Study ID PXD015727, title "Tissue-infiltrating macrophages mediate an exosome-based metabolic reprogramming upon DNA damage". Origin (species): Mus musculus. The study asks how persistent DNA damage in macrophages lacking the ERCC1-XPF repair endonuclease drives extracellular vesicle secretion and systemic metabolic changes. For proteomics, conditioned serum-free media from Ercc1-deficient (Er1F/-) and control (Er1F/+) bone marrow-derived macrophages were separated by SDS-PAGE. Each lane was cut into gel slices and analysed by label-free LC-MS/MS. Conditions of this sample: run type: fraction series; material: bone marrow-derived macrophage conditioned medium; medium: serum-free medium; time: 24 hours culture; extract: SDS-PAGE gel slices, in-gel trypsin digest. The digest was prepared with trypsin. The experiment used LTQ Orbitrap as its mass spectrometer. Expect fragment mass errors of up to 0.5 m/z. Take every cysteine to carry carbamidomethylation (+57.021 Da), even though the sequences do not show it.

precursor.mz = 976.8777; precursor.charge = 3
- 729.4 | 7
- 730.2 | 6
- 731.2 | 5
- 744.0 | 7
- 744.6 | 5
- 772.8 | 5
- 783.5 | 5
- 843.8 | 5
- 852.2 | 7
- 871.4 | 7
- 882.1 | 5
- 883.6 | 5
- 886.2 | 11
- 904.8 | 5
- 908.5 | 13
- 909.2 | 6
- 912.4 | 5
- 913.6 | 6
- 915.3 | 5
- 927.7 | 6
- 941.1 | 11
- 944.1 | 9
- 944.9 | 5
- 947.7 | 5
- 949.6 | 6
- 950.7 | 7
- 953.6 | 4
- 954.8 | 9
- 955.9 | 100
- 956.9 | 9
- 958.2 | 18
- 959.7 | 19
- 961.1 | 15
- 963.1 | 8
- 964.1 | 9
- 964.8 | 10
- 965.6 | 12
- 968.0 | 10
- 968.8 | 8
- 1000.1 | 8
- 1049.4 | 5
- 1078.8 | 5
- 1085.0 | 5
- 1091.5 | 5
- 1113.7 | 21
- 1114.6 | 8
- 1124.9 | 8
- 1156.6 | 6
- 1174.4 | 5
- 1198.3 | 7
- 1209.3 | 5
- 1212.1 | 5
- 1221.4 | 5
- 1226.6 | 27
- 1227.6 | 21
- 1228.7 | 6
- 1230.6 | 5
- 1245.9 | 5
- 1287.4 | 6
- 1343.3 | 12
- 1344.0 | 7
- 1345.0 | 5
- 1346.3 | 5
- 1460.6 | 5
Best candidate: RVAESTQVLELPFKGDDITM(+15.99)VLILPK
Posterior probability: 90%
Molecular formula: C132H222N32O40S
Calculated mass: 2927.6042 Da
Precursor mass error: +2.4 ppm
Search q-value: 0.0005
Precursor neutral mass: 2927.611 Da
Fragment assignments: 1226.6: b11 | 1113.7: b10 | 1227.6: b11 13C | 908.5: y16^2 | 1343.3: b24^2 | 886.2: b16^2 | 964.1: y17-H2O^2 | 1114.6: b10 13C | 1000.1: b18^2 | 871.4: b8